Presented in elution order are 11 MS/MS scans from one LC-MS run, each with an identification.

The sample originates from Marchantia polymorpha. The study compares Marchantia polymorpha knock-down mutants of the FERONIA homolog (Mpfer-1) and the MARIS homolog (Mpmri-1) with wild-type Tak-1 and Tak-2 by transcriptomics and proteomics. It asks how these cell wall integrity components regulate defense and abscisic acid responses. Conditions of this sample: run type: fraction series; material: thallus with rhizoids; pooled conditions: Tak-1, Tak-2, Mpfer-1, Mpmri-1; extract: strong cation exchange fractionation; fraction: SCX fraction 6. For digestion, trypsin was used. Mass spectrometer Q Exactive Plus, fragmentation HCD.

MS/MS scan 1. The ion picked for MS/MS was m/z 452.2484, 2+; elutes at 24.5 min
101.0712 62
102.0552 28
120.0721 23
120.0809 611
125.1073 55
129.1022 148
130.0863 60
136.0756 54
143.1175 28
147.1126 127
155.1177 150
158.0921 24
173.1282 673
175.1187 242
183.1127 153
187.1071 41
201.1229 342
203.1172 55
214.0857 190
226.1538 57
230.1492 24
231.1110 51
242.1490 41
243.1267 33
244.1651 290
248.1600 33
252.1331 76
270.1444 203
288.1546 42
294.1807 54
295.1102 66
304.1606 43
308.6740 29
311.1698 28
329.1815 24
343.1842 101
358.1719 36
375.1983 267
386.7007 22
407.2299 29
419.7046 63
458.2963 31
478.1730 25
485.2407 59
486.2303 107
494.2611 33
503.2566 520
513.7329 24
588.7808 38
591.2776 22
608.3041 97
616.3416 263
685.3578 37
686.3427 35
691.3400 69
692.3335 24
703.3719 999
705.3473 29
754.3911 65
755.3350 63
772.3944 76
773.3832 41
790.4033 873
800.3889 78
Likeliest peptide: LSSLQAER, probability 99%
Assigned peaks: 101.0712 Imm-Q; 102.0552 Imm-E; 158.0921 y1-17; 173.1282 a2; 175.1187 y1; 183.1127 b2-18; 201.1229 b2; 242.1490 internal LQ; 243.1267 y4-18^2+; 252.1331 y4^2+; 270.1444 b3-18; 288.1546 b3; 304.1606 y2; 308.6740 y5^2+; 311.1698 internal SLQ-18; 329.1815 internal SLQ; 343.1842 y6-18^2+; 358.1719 y3-17; 375.1983 y3; 386.7007 y7-18^2+; 485.2407 y4-18; 486.2303 y4-17; 503.2566 y4; 616.3416 y5; 685.3578 y6-18; 686.3427 y6-17; 703.3719 y6; 772.3944 y7-18; 773.3832 y7-17; 790.4033 y7

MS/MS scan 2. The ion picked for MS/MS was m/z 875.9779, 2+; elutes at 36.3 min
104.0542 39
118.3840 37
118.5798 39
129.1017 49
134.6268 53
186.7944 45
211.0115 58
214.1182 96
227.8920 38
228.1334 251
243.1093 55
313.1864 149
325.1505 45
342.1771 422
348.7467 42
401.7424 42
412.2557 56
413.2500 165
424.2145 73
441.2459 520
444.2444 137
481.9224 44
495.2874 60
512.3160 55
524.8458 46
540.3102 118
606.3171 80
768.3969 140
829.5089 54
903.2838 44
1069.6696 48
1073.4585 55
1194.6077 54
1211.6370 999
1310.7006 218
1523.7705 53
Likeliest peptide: VQNVVPSVNQNKPAEK, probability 90%
Assigned peaks: 129.1017 y1-18; 214.1182 internal NV; 228.1334 b2; 243.1093 internal QN; 313.1864 internal NVV; 325.1505 b3-17; 342.1771 b3; 413.2500 a4; 424.2145 b4-17; 441.2459 b4; 444.2444 y4; 512.3160 a5; 540.3102 b5; 606.3171 y11^2+; 1194.6077 y11-17; 1211.6370 y11; 1310.7006 y12

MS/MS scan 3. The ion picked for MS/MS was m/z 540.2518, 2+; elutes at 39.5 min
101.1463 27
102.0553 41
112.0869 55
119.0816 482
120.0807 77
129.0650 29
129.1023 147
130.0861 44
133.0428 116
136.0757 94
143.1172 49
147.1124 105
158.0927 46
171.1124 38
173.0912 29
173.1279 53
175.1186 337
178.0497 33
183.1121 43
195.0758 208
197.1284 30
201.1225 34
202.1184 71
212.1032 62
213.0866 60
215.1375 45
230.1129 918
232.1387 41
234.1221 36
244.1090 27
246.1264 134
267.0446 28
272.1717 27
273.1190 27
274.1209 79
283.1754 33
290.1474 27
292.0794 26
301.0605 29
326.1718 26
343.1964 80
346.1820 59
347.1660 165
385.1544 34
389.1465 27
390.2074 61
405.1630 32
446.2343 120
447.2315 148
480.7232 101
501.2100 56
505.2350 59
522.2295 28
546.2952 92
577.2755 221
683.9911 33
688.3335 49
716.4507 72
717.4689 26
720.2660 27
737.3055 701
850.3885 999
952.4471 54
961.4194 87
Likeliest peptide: TQIC(+57.02)MVGDR, probability 99%
Assigned peaks: 112.0869 Imm-R-17; 133.0428 Imm-C(cam); 158.0927 y1-17; 175.1186 y1; 202.1184 a2; 212.1032 b2-18; 213.0866 b2-17; 230.1129 b2; 246.1264 internal IC(+57.02)-28; 273.1190 y2-17; 274.1209 internal IC(+57.02); 290.1474 y2; 292.0794 internal C(+57.02)M; 326.1718 b3-17; 343.1964 b3; 347.1660 y3; 405.1630 internal IC(+57.02)M; 446.2343 y4; 480.7232 y8-18^2+; 577.2755 y5; 737.3055 y6; 850.3885 y7; 961.4194 y8-17

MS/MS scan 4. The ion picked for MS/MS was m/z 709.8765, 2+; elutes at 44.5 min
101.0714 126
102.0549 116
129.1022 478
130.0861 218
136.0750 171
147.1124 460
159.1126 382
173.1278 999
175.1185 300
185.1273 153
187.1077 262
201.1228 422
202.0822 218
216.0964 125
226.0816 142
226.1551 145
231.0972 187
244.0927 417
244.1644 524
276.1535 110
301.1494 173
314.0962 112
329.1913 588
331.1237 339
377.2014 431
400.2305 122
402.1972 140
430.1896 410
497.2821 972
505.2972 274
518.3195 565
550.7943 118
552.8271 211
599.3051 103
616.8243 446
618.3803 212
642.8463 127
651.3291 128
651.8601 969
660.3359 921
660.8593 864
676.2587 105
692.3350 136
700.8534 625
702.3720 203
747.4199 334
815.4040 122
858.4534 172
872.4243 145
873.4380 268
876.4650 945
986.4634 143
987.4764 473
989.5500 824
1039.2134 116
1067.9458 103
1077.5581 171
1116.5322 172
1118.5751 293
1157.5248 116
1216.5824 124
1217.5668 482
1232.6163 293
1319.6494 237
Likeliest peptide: VSNELEELKTEK, probability 90%
Assigned peaks: 102.0549 Imm-E; 129.1022 y1-18; 130.0861 y1-17; 147.1124 y1; 159.1126 a2; 187.1077 b2; 276.1535 y2; 301.1494 b3; 331.1237 internal SNE; 377.2014 y3; 402.1972 a4; 430.1896 b4; 505.2972 y4; 550.7943 y9-18^2+; 616.8243 y10^2+; 618.3803 y5; 651.3291 y11-18^2+; 660.3359 y11^2+; 700.8534 p-18^2+; 747.4199 y6; 858.4534 y7-18; 876.4650 y7; 989.5500 y8; 1118.5751 y9; 1232.6163 y10; 1319.6494 y11

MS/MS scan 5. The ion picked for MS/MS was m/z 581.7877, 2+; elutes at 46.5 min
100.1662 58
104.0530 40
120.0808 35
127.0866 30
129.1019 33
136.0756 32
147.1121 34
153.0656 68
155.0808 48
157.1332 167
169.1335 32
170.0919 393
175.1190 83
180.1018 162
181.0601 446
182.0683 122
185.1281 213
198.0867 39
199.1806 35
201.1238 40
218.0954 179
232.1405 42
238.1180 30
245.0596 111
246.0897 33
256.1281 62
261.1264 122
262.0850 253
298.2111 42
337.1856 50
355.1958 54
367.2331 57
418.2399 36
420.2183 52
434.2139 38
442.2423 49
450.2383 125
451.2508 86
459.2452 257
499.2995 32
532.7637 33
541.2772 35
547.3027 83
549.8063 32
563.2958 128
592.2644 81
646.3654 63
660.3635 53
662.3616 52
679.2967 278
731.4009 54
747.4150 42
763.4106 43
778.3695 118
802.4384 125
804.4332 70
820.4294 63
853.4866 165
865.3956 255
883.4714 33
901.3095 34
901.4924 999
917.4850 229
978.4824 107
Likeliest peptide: NM(+15.99)PGTVIAMGR, probability 99%
Assigned peaks: 104.0530 Imm-M; 175.1190 y1; 198.0867 b2-64; 232.1405 y2; 238.1180 internal PGT-18; 245.0596 b2-17; 256.1281 internal PGT; 262.0850 b2; 355.1958 internal PGTV; 434.2139 y4; 442.2423 y9-18^2+; 451.2508 y9^2+; 547.3027 y5; 646.3654 y6; 747.4150 y7; 804.4332 y8; 883.4714 y9-18; 901.4924 y9

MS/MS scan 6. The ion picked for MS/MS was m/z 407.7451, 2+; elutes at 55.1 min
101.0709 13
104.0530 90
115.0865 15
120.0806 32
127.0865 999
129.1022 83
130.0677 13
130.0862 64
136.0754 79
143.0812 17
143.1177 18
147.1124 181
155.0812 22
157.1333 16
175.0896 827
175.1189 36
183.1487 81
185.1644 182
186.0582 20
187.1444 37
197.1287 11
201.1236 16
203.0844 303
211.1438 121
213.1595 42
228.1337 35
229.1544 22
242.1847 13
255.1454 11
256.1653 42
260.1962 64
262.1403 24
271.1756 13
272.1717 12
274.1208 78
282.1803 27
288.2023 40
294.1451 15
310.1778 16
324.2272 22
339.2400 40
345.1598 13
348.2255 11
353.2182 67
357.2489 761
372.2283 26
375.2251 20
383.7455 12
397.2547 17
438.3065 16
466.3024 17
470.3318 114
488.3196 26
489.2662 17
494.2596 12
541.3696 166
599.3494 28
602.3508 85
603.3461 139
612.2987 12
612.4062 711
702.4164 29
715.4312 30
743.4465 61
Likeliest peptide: AMAALPLK, probability 99%
Assigned peaks: 104.0530 Imm-M; 115.0865 internal AA-28; 129.1022 y1-18; 130.0862 y1-17; 143.0812 internal AA; 147.1124 y1; 175.0896 a2; 183.1487 internal LP-28; 203.0844 b2; 211.1438 internal LP; 242.1847 y2-18; 256.1653 internal AAL; 260.1962 y2; 274.1208 b3; 282.1803 internal ALP; 324.2272 internal LPL; 339.2400 y3-18; 345.1598 b4; 353.2182 internal AALP; 357.2489 y3; 372.2283 y7^2+; 470.3318 y4; 541.3696 y5; 612.4062 y6; 743.4465 y7

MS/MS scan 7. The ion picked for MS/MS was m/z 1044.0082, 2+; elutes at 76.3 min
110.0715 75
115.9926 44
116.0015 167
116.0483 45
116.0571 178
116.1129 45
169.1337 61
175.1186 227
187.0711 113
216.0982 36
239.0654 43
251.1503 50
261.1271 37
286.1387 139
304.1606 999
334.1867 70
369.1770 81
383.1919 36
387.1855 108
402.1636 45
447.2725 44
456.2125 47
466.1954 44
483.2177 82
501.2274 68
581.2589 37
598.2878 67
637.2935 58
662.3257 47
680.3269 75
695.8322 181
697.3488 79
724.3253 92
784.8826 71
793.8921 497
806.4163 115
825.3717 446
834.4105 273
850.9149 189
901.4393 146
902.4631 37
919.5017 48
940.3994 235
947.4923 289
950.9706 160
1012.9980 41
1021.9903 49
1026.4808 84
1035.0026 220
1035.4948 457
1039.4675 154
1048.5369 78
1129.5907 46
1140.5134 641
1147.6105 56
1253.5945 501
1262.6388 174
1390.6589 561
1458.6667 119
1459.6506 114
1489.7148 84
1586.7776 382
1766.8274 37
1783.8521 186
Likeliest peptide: GEVTNPVHLTVDTSFADER, probability 99%
Assigned peaks: 110.0715 Imm-H; 175.1186 y1; 187.0711 b2; 216.0982 internal TN; 251.1503 internal HL; 286.1387 b3; 304.1606 y2; 334.1867 internal PVH; 369.1770 b4-18; 387.1855 b4; 402.1636 y3-17; 447.2725 internal PVHL; 483.2177 b5-18; 501.2274 b5; 581.2589 b6-17; 598.2878 b6; 637.2935 y5; 680.3269 b7-17; 695.8322 y12^2+; 697.3488 b7; 724.3253 y6; 784.8826 y14-18^2+; 793.8921 y14^2+; 806.4163 a8; 825.3717 y7; 834.4105 b8; 850.9149 y15^2+; 901.4393 y16^2+; 919.5017 a9; 940.3994 y8; 947.4923 b9; 950.9706 y17^2+; 1035.0026 p-18^2+; 1035.4948 p-17^2+; 1039.4675 y9; 1048.5369 b10; 1129.5907 b11-18; 1140.5134 y10; 1147.6105 b11; 1253.5945 y11; 1262.6388 b12; 1390.6589 y12; 1489.7148 y13; 1586.7776 y14; 1766.8274 b17-17; 1783.8521 b17

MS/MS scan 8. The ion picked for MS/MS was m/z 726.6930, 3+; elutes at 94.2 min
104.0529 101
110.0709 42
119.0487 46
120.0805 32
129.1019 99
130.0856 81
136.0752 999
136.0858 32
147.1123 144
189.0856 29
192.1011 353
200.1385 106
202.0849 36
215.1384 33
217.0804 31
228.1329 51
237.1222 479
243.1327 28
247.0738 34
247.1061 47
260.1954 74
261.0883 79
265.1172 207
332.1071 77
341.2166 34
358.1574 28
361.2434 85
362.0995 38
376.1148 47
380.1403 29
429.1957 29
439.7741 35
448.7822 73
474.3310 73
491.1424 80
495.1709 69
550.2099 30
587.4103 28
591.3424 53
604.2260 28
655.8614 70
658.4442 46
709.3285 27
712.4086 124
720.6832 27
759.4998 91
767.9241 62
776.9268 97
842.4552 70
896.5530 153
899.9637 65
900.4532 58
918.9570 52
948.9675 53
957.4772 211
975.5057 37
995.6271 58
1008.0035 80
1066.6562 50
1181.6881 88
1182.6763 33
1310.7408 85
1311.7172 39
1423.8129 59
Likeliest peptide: YTDDMELEDAVHTAILTLK, probability 99%
Assigned peaks: 104.0529 Imm-M; 110.0709 Imm-H; 129.1019 y1-18; 130.0856 y1-17; 136.0752 Imm-Y; 147.1123 y1; 189.0856 internal TD-28; 215.1384 internal LT; 217.0804 internal TD; 237.1222 a2; 243.1327 internal EL; 247.0738 internal DM; 247.1061 b2-18; 260.1954 y2; 261.0883 internal ME; 265.1172 b2; 332.1071 internal TDD; 358.1574 internal LED; 361.2434 y3; 362.0995 internal DDM; 376.1148 internal DME; 380.1403 b3; 429.1957 internal LEDA; 439.7741 y8-18^2+; 448.7822 y8^2+; 474.3310 y4; 491.1424 internal DDME; 495.1709 b4; 587.4103 y5; 591.3424 y11^2+; 655.8614 y12^2+; 658.4442 y6; 712.4086 y13^2+; 720.6832 p-18^3+; 759.4998 y7; 767.9241 y14-18^2+; 776.9268 y14^2+; 842.4552 y15^2+; 896.5530 y8; 899.9637 y16^2+; 948.9675 y17-17^2+; 957.4772 y17^2+; 995.6271 y9; 1008.0035 y18^2+; 1066.6562 y10; 1181.6881 y11; 1310.7408 y12; 1423.8129 y13

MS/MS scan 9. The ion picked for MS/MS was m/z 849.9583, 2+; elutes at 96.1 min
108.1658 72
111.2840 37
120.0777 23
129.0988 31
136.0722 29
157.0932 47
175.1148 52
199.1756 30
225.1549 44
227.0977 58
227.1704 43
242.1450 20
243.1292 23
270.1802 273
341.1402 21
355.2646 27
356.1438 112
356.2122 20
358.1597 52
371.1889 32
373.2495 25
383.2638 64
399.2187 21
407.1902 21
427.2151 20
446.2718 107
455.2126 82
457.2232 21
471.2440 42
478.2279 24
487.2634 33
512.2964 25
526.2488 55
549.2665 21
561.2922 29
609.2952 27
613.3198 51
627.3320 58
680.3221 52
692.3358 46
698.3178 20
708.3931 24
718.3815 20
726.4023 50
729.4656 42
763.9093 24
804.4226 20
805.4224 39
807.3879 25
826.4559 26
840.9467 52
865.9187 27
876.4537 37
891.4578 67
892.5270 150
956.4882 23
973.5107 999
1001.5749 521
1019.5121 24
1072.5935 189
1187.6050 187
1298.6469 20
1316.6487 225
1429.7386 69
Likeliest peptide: GVLLEDVPALMDGLTR, probability 99%
Assigned peaks: 270.1802 b3; 358.1597 internal LED; 383.2638 b4; 446.2718 y4; 471.2440 internal LLED; 487.2634 y9^2+; 561.2922 y5; 627.3320 b6; 692.3358 y6; 708.3931 b7-18; 726.4023 b7; 805.4224 y7; 840.9467 p-18^2+; 876.4537 y8; 956.4882 y9-17; 973.5107 y9; 1187.6050 y11; 1298.6469 y12-18; 1316.6487 y12; 1429.7386 y13

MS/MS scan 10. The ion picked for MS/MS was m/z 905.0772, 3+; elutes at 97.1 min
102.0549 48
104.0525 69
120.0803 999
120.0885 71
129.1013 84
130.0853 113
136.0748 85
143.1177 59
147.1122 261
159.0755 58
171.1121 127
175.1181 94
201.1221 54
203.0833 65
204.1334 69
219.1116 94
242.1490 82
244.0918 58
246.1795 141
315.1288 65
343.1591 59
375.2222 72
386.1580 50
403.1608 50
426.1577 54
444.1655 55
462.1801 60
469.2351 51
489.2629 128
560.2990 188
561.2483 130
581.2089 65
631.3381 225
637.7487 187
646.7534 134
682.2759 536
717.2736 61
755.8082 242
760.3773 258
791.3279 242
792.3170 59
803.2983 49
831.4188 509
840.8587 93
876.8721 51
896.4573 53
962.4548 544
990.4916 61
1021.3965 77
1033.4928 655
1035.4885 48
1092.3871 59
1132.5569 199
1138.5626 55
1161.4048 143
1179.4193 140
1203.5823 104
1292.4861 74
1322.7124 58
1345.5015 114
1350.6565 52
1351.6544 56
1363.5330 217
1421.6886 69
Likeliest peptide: ASSSEVDDDADSLAFAVAMAEAANEVK, probability 99%
Assigned peaks: 102.0549 Imm-E; 104.0525 Imm-M; 120.0803 Imm-F; 129.1013 y1-18; 130.0853 y1-17; 143.1177 internal AV-28; 147.1122 y1; 159.0755 b2; 171.1121 internal AV; 201.1221 internal SL; 203.0833 internal AM; 219.1116 internal AF; 242.1490 internal AVA; 244.0918 internal NE; 246.1795 y2; 315.1288 b4-18; 343.1591 internal NEV; 375.2222 y3; 403.1608 internal AMAE; 444.1655 b5-18; 462.1801 b5; 489.2629 y4; 560.2990 y5; 561.2483 b6; 631.3381 y6; 760.3773 y7; 831.4188 y8; 962.4548 y9; 1033.4928 y10; 1092.3871 b11; 1132.5569 y11; 1161.4048 b12-18; 1179.4193 b12; 1350.6565 y13; 1351.6544 y13 isotope; 1363.5330 b14; 1421.6886 y14

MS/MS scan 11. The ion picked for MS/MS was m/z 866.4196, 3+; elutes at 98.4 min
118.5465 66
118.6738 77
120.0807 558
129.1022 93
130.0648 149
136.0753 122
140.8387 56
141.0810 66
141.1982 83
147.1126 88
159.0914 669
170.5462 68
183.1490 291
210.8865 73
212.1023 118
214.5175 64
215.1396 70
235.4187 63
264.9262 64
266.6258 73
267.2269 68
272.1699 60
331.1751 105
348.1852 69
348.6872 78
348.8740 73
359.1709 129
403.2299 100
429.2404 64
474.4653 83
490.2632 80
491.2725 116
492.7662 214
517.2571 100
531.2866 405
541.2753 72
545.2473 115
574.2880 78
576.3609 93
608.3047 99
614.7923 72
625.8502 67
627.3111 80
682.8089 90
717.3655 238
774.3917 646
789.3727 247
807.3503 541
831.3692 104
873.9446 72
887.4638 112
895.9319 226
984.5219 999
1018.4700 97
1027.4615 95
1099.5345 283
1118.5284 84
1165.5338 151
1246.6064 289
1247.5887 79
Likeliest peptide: LTGTDVGYPGGFWFDPLGWGAGGAAK, probability 99%
Assigned peaks: 120.0807 Imm-F; 129.1022 y1-18; 136.0753 Imm-Y; 147.1126 y1; 159.0914 Imm-W; 212.1023 internal PGG; 215.1396 b2; 359.1709 internal PGGF; 403.2299 y5; 492.7662 y11^2+; 531.2866 y7; 541.2753 y12-18^2+; 545.2473 internal PGGFW; 717.3655 y8; 774.3917 y9; 789.3727 b8-18; 887.4638 y10; 895.9319 y18^2+; 984.5219 y11; 1018.4700 b11; 1099.5345 y12; 1165.5338 b12; 1246.6064 y13